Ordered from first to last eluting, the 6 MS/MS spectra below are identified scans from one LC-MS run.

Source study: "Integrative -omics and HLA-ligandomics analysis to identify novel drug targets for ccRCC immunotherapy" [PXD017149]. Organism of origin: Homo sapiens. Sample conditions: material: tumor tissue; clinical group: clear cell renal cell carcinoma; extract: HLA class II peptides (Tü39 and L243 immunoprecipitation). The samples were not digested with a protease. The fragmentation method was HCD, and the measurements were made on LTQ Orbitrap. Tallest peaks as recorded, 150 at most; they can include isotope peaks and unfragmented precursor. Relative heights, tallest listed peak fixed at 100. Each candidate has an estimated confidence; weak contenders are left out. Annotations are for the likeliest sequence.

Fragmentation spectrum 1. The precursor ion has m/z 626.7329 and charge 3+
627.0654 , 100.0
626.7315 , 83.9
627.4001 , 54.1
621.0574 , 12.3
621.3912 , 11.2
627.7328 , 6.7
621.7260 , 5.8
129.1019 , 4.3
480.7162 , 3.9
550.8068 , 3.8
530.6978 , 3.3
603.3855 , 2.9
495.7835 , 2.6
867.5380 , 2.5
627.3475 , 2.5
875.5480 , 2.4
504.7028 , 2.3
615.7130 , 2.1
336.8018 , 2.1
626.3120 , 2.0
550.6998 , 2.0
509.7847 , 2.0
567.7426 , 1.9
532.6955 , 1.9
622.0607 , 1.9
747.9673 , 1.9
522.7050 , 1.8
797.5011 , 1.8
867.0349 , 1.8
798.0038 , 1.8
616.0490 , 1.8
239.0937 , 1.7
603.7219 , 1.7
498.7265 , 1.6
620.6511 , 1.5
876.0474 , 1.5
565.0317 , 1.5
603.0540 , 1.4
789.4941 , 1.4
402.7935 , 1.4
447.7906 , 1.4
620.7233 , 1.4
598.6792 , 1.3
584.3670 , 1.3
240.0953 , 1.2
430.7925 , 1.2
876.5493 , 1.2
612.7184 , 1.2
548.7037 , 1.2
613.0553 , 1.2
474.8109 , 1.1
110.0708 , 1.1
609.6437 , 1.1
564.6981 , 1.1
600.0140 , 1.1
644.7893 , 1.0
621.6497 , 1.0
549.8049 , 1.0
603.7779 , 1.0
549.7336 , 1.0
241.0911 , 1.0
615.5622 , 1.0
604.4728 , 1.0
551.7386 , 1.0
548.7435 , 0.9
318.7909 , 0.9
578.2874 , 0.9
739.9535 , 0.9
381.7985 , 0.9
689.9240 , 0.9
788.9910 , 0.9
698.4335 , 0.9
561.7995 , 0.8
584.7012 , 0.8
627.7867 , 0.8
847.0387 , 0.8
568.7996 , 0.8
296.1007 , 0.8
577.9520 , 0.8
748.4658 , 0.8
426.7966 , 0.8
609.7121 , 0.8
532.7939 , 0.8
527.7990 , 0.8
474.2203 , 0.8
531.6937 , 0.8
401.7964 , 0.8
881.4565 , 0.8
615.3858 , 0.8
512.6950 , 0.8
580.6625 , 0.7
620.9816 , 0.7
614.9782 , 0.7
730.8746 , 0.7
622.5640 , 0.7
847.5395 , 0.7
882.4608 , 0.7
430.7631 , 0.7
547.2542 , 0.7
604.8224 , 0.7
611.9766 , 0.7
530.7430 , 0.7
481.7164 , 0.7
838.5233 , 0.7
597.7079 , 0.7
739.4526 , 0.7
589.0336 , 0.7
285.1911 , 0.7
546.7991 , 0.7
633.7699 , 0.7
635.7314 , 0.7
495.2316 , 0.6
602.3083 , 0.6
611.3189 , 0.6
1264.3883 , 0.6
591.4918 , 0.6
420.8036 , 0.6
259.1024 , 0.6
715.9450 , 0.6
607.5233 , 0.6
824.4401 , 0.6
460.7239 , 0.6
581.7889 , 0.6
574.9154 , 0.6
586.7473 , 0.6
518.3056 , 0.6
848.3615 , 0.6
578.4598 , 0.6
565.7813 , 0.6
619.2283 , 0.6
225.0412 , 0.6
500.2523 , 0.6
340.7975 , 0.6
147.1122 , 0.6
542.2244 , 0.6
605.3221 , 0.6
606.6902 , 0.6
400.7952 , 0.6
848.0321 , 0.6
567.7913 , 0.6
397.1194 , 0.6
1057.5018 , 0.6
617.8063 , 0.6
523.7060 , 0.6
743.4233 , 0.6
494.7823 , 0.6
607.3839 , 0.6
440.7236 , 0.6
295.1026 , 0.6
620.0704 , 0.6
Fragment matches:
  285.1911 b3
  620.7233 precursor-H2O 3+
  621.0574 precursor-NH3 3+
  621.3912 precursor-NH3 3+ M+1
  621.7260 precursor-NH3 3+ M+2
  622.0607 precursor-NH3 3+ M+3
  626.7315 precursor 3+
  627.0654 precursor 3+ M+1
  627.4001 precursor 3+ M+2
  627.7328 precursor 3+ M+3
  689.9240 y12-NH3 2+
  698.4335 y12 2+
  739.4526 y13-NH3 2+
  739.9535 y13-NH3 2+ M+1
  747.9673 y13 2+
  748.4658 y13 2+ M+1
  788.9910 y14-NH3 2+
  789.4941 y14-NH3 2+ M+1
  797.5011 y14 2+
  798.0038 y14 2+ M+1
  838.5233 y15-NH3 2+
  847.0387 y15 2+
  847.5395 y15 2+ M+1
  867.0349 y16-NH3 2+
  867.5380 y16-NH3 2+ M+1
  875.5480 y16 2+
  876.0474 y16 2+ M+1
  876.5493 y16 2+ M+2
Putative peptide: KGVVVVIKRRSGQRKPA, fairly high, 90%
Share of listed intensity explained: 70%
Measured neutral mass: 1877.177 Da

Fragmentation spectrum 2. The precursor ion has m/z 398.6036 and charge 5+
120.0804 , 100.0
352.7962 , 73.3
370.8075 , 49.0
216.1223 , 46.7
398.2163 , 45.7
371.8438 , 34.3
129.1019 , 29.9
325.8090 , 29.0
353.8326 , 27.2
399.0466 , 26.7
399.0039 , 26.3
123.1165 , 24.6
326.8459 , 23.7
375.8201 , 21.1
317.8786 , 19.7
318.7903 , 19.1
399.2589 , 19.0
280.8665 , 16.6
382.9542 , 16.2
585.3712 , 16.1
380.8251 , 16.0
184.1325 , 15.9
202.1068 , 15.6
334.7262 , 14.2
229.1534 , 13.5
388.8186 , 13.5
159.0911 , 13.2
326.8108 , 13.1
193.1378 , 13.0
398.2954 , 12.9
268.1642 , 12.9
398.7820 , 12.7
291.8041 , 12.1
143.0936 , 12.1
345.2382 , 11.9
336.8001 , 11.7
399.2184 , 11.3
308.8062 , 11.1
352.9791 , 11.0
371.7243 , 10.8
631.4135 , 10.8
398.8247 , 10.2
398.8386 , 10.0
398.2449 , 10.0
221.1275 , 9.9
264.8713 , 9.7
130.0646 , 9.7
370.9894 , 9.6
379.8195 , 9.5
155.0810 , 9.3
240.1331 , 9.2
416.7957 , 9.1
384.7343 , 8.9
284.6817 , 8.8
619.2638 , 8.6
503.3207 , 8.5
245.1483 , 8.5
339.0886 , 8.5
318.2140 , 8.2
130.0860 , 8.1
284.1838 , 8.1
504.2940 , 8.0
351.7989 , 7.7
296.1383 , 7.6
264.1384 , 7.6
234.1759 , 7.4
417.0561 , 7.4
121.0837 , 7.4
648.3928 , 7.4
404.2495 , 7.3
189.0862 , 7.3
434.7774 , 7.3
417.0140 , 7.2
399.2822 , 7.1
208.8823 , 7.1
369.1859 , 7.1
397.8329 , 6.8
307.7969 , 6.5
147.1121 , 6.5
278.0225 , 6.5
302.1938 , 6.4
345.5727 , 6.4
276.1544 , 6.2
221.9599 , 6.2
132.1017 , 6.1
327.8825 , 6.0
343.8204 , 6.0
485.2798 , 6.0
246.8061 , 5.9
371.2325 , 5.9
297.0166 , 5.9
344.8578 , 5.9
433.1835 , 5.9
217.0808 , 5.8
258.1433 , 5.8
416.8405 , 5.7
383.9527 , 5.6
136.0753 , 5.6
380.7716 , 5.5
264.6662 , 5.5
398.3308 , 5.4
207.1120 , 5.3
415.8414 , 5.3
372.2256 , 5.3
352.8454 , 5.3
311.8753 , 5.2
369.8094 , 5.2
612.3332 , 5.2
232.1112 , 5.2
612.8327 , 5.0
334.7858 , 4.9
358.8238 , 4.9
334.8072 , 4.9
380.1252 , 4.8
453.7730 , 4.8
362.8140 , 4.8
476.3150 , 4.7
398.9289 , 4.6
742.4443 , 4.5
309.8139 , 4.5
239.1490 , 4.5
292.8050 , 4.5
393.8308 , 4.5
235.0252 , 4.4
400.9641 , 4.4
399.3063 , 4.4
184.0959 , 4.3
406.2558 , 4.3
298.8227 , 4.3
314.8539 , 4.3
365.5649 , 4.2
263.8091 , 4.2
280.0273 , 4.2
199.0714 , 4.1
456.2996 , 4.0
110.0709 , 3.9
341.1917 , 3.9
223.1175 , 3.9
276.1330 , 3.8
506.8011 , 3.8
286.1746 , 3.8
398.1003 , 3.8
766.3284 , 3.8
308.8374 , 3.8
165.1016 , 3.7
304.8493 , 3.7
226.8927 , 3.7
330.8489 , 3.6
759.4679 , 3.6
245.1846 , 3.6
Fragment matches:
  120.0804 immonium F
  121.0837 immonium F M+1
  129.1019 y1-H2O
  130.0860 y1-NH3
  147.1121 y1
  159.0911 immonium W
  258.1433 y2-H2O
  276.1544 y2
  369.1859 b3-CH4SO
  371.2325 y6-H2O 2+
  371.7243 y6-NH3 2+
  372.2256 y6-NH3 2+ M+1
  404.2495 y3
  433.1835 b3
  453.7730 y7 2+
  503.3207 y4
  504.2940 y8 2+
  612.3332 y10 2+
  612.8327 y10 2+ M+1
  619.2638 b4
  631.4135 y5
  742.4443 y6-NH3
  759.4679 y6
  766.3284 b5
Putative peptide: M(+15.99)REWFSETFQKVKEK, high, 99%
Share of listed intensity explained: 18%
Measured neutral mass: 1987.982 Da

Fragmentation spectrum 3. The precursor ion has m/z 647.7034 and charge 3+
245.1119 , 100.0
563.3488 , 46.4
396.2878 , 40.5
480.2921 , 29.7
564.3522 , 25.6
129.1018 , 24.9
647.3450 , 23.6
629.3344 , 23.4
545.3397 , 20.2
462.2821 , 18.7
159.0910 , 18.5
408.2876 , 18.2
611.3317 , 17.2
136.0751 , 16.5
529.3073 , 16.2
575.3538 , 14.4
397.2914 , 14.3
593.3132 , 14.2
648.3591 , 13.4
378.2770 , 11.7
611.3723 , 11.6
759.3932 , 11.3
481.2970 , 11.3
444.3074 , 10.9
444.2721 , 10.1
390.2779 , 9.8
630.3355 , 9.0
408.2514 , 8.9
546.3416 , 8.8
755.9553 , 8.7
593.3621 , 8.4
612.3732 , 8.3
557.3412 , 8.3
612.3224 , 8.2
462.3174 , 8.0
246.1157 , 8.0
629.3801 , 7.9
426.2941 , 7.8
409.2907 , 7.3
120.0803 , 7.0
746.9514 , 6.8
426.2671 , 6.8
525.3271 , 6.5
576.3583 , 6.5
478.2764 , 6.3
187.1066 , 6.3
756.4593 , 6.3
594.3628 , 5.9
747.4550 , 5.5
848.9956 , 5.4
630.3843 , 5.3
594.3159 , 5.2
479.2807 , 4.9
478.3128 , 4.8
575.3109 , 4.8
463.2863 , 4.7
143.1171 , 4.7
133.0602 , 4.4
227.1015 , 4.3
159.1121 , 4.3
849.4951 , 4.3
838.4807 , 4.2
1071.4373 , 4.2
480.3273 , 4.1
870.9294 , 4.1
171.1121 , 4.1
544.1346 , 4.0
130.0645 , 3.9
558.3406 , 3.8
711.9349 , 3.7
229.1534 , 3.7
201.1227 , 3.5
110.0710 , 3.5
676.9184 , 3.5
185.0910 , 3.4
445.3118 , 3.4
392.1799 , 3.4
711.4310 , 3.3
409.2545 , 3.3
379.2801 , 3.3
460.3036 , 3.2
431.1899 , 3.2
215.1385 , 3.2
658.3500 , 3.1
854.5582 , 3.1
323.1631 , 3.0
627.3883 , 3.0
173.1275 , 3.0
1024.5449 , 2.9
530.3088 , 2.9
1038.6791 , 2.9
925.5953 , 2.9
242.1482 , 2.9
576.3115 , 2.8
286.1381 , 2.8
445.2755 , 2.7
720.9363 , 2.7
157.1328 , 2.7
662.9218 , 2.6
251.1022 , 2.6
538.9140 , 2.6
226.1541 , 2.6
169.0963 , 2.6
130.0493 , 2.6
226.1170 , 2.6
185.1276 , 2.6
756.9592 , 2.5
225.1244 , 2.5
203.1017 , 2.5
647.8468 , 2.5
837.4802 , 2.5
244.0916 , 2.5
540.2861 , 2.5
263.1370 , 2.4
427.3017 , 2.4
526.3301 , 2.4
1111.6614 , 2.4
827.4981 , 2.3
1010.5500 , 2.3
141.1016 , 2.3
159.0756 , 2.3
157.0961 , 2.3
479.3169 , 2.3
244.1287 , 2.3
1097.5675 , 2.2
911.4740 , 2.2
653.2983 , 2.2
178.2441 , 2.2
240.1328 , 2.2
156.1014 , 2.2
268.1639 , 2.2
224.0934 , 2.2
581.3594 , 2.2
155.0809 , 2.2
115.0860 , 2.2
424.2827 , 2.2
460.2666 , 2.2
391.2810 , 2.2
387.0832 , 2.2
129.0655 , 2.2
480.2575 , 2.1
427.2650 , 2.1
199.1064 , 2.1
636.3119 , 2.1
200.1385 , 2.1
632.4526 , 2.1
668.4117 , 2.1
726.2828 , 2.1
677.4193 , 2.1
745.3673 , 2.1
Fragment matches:
  129.1018 b2 2+
  130.0493 y1-H2O
  159.0910 immonium W
  227.1015 y2-H2O
  245.1119 y2
  246.1157 y2 M+1
  431.1899 y3
  575.3538 b10-NH3 2+
  627.3883 b11 2+
  668.4117 b12-NH3 2+
  676.9184 b12 2+
  677.4193 b12 2+ M+1
  711.4310 b13-H2O 2+
  711.9349 b13-H2O 2+ M+1
  746.9514 b14-H2O 2+
  747.4550 b14-H2O 2+ M+1
  755.9553 b14 2+
  756.4593 b14 2+ M+1
  756.9592 b14 2+ M+2
  848.9956 b15 2+
  849.4951 b15 2+ M+1
  854.5582 b7
  925.5953 b8
  1038.6791 b9
Putative peptide: KKLAKWVAIQSVSAWPE, high, 99%
Share of listed intensity explained: 23%
Measured neutral mass: 1940.088 Da

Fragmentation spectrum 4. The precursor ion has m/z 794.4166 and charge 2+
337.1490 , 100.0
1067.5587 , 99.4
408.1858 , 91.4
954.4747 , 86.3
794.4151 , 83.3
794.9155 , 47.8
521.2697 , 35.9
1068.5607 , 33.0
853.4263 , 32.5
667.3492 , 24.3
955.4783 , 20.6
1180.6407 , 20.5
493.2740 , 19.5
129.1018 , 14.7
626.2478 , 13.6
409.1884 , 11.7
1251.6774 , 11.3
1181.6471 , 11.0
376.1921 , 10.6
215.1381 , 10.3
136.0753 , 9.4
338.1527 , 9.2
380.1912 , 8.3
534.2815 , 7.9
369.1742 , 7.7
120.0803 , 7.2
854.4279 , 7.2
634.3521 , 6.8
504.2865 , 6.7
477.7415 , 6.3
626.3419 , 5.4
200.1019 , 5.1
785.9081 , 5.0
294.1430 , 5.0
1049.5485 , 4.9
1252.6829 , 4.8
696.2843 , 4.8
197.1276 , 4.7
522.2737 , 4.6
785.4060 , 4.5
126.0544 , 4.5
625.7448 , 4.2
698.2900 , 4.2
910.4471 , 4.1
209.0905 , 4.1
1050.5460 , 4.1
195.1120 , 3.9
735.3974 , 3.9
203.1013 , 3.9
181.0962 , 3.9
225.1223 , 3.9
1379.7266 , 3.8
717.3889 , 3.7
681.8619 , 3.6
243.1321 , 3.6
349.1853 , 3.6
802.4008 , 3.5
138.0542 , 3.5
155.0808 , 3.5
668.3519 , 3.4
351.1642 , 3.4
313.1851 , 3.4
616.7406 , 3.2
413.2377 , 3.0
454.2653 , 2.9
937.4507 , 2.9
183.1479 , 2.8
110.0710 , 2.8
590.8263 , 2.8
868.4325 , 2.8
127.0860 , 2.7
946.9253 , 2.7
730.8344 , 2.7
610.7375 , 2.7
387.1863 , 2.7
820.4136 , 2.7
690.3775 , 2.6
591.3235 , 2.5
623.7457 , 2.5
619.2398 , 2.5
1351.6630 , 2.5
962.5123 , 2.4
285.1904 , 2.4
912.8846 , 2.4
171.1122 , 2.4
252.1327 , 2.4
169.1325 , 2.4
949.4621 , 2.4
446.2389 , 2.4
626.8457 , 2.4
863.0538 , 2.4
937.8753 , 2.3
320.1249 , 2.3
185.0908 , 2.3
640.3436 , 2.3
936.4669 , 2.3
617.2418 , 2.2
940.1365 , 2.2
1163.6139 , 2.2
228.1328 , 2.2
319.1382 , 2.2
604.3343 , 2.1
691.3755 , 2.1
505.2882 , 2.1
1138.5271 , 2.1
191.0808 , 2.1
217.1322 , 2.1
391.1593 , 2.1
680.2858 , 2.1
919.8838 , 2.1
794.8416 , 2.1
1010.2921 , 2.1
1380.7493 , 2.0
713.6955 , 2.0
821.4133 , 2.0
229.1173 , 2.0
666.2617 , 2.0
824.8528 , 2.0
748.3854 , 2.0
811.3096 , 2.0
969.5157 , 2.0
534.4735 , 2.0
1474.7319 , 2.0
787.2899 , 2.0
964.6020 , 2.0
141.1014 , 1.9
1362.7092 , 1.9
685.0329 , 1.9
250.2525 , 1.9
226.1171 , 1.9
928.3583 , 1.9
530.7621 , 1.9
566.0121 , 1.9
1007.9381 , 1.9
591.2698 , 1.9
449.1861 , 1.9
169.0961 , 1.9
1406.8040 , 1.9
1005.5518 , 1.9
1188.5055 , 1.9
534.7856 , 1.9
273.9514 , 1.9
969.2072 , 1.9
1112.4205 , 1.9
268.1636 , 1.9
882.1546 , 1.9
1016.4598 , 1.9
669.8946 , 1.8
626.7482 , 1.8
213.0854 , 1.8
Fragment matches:
  136.0753 immonium Y
  181.0962 a2
  191.0808 b2-H2O
  197.1276 int IT-H2O
  200.1019 int QA
  209.0905 b2
  215.1381 int IT
  226.1171 int PQ
  313.1851 int QAI
  319.1382 b3-H2O
  320.1249 b3-NH3
  337.1490 b3
  338.1527 b3 M+1
  376.1921 y4
  380.1912 a4
  391.1593 b4-NH3
  408.1858 b4
  409.1884 b4 M+1
  477.7415 y8 2+
  493.2740 a5
  504.2865 y5
  505.2882 int YKRG
  521.2697 b5
  522.2737 b5 M+1
  534.2815 y9 2+
  534.7856 y9 2+ M+1
  590.8263 y10 2+
  591.3235 y10 2+ M+1
  626.3419 y11 2+
  626.8457 y11 2+ M+1
  634.3521 b6
  667.3492 y6
  668.3519 y6 M+1
  681.8619 y12-NH3 2+
  690.3775 y12 2+
  717.3889 b7-H2O
  735.3974 b7
  785.4060 precursor-H2O 2+
  785.9081 precursor-NH3 2+
  794.4151 precursor 2+
  794.9155 precursor 2+ M+1
  853.4263 y7
  854.4279 y7 M+1
  936.4669 y8-H2O
  937.4507 y8-NH3
  954.4747 y8
  955.4783 y8 M+1
  1049.5485 y9-H2O
  1050.5460 y9-H2O M+1
  1067.5587 y9
  1068.5607 y9 M+1
  1163.6139 y10-NH3
  1180.6407 y10
  1181.6471 y10 M+1
  1251.6774 y11
  1252.6829 y11 M+1
  1362.7092 y12-NH3
  1379.7266 y12
Putative peptide: (-17.03)-QPQAIITWYKRGGS, high, 99%
Share of listed intensity explained: 78%
Measured neutral mass: 1586.819 Da

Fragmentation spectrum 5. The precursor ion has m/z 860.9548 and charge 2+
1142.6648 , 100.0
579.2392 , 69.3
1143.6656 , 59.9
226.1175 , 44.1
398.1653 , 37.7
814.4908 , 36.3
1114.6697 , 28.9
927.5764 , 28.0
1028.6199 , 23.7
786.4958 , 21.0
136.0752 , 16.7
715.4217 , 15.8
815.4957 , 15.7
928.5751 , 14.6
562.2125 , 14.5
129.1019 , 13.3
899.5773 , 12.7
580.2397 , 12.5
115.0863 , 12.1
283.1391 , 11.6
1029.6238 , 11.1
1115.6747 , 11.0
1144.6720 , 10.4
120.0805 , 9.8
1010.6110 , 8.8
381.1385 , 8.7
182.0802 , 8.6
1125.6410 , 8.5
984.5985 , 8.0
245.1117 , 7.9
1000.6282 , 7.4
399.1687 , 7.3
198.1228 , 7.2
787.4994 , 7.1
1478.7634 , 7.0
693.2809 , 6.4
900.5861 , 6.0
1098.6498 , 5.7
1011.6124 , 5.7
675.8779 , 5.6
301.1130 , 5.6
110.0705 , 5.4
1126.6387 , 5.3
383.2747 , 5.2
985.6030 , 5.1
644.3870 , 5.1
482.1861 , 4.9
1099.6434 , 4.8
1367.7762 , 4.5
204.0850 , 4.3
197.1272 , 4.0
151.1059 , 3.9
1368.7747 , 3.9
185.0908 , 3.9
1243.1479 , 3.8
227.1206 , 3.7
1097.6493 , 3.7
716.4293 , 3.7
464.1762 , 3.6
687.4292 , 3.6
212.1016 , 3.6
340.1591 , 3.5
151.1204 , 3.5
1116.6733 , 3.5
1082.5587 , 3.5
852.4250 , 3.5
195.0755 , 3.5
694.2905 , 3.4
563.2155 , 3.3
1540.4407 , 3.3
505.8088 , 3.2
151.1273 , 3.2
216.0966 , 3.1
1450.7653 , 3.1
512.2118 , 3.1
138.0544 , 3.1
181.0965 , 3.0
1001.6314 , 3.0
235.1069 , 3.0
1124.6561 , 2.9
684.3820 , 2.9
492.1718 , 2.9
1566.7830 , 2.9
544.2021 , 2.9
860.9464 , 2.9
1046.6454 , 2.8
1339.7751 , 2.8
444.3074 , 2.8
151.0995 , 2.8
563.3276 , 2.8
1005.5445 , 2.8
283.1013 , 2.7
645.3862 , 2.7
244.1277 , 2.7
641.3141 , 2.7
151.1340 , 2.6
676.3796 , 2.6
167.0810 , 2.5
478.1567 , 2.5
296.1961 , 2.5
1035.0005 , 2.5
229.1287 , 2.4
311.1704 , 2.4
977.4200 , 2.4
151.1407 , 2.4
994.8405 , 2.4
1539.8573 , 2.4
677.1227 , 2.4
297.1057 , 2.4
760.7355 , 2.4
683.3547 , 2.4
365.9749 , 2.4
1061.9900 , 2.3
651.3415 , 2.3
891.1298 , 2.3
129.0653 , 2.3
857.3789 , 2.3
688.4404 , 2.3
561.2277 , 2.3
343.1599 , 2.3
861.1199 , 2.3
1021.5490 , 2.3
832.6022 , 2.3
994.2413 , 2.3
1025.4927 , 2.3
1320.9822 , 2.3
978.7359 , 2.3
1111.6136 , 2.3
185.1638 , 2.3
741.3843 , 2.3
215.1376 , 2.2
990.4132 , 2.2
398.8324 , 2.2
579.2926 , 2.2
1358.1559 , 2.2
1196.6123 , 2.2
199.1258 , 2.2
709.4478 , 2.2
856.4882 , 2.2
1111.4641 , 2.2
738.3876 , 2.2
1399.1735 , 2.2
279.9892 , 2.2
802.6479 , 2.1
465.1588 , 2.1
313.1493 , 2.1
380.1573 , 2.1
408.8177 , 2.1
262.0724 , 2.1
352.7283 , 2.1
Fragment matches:
  120.0805 immonium F
  136.0752 immonium Y
  182.0802 y1
  197.1272 int LT-H2O
  198.1228 int PQ-CO
  199.1258 int PQ-CO M+1
  212.1016 int NP
  215.1376 int LT
  216.0966 int TN
  226.1175 int PQ
  227.1206 int PQ M+1
  283.1391 int PQG
  297.1057 y2
  301.1130 int QGD
  313.1493 int TNP
  340.1591 int NPQ
  383.2747 b3
  398.1653 int PQGD
  399.1687 int PQGD M+1
  464.1762 y4-H2O
  465.1588 y4-NH3
  482.1861 y4
  505.8088 b9-H2O 2+
  561.2277 y5-H2O
  562.2125 y5-NH3
  563.2155 y5-NH3 M+1
  563.3276 b10-NH3 2+
  579.2392 y5
  580.2397 y5 M+1
  644.3870 b5
  645.3862 b5 M+1
  675.8779 b12-NH3 2+
  676.3796 b12-NH3 2+ M+1
  687.4292 a6
  693.2809 y6
  694.2905 y6 M+1
  715.4217 b6
  716.4293 b6 M+1
  786.4958 a7
  787.4994 a7 M+1
  814.4908 b7
  815.4957 b7 M+1
  860.9464 precursor 2+
  899.5773 a8
  900.5861 a8 M+1
  927.5764 b8
  928.5751 b8 M+1
  1000.6282 a9
  1001.6314 a9 M+1
  1010.6110 b9-H2O
  1011.6124 b9-H2O M+1
  1028.6199 b9
  1029.6238 b9 M+1
  1114.6697 a10
  1115.6747 a10 M+1
  1116.6733 a10 M+2
  1124.6561 b10-H2O
  1125.6410 b10-NH3
  1126.6387 b10-NH3 M+1
  1142.6648 b10
  1143.6656 b10 M+1
  1144.6720 b10 M+2
  1339.7751 a12
  1367.7762 b12
  1368.7747 b12 M+1
Putative peptide: LIRFNAVLTNPQGDY, high, 99%
Share of listed intensity explained: 74%
Measured neutral mass: 1719.895 Da

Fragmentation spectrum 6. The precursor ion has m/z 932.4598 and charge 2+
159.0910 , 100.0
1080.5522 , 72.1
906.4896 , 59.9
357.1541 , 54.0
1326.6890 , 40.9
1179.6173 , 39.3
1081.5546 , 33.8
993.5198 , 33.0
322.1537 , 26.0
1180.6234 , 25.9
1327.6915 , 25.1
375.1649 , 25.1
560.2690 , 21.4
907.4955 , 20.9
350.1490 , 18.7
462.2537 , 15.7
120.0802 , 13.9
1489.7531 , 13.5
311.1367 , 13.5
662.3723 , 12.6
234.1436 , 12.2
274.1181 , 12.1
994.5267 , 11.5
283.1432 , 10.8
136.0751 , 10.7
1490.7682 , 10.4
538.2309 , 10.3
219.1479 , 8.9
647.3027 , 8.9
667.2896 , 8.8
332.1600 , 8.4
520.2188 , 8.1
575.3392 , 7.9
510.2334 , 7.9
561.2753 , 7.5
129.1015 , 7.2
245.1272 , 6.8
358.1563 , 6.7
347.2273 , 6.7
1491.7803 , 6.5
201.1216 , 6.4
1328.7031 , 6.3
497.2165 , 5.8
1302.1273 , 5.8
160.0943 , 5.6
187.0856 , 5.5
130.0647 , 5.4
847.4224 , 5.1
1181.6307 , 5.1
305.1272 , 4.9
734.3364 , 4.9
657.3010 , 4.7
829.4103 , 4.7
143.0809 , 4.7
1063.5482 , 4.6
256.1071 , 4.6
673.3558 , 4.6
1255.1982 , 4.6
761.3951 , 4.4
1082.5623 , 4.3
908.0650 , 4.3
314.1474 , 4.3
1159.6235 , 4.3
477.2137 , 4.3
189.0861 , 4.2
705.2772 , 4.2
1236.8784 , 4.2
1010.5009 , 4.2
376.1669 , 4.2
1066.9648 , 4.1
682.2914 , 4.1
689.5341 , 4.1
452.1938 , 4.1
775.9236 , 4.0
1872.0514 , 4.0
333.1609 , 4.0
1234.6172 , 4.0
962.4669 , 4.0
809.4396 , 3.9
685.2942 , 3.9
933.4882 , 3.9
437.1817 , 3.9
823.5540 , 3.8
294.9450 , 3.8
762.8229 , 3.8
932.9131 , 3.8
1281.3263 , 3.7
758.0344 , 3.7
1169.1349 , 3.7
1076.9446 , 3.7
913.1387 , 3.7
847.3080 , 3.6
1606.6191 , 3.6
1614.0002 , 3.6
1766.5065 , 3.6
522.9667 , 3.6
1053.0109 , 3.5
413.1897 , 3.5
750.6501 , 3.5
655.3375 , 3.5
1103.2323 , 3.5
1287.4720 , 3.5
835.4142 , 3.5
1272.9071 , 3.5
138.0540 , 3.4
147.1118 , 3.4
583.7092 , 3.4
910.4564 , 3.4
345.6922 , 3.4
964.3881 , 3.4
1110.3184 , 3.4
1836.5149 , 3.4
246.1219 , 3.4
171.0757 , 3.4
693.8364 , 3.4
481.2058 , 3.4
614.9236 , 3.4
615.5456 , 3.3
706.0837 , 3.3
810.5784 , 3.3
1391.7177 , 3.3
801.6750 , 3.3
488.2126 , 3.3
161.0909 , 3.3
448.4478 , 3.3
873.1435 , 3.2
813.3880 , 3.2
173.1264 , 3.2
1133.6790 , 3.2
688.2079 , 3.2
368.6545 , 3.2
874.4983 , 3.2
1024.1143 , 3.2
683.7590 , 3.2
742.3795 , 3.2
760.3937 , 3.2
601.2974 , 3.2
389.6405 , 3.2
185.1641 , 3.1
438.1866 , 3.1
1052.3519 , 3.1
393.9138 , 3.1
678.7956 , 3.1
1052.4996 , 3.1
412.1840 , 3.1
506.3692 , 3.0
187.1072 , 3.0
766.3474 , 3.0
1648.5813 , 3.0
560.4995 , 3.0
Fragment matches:
  120.0802 immonium F
  129.1015 y1-H2O
  136.0751 immonium Y
  147.1118 y1
  159.0910 immonium W
  160.0943 immonium W M+1
  161.0909 a2
  171.0757 b2-H2O
  173.1264 int SL-CO
  187.1072 int VS
  189.0861 b2
  201.1216 int SL
  234.1436 y2
  245.1272 int PF
  246.1219 int SW-CO
  256.1071 int SW-H2O
  274.1181 int SW
  283.1432 int YF-CO
  311.1367 int YF
  314.1474 int SPF-H2O
  322.1537 int WY-CO
  332.1600 int SPF
  333.1609 int SPF M+1
  347.2273 y3
  350.1490 int WY
  357.1541 b3-H2O
  358.1563 b3-H2O M+1
  375.1649 b3
  376.1669 b3 M+1
  437.1817 int SWY
  462.2537 y4
  497.2165 int WYF
  510.2334 a4
  520.2188 b4-H2O
  538.2309 b4
  560.2690 int PFSLD
  561.2753 int PFSLD M+1
  575.3392 y5
  655.3375 y12-NH3 2+
  657.3010 a5
  662.3723 y6
  667.2896 b5-H2O
  673.3558 int PFSLDL
  685.2942 b5
  766.3474 b6-H2O
  809.4396 y7
  829.4103 y14-H2O 2+
  906.4896 y8
  907.4955 y8 M+1
  993.5198 y9
  994.5267 y9 M+1
  1080.5522 y10
  1081.5546 y10 M+1
  1082.5623 y10 M+2
  1179.6173 y11
  1180.6234 y11 M+1
  1181.6307 y11 M+2
  1326.6890 y12
  1327.6915 y12 M+1
  1328.7031 y12 M+2
  1489.7531 y13
  1490.7682 y13 M+1
  1491.7803 y13 M+2
Putative peptide: TSWYFVSSPFSLDLSK, high, 99%
Share of listed intensity explained: 74%
Measured neutral mass: 1862.905 Da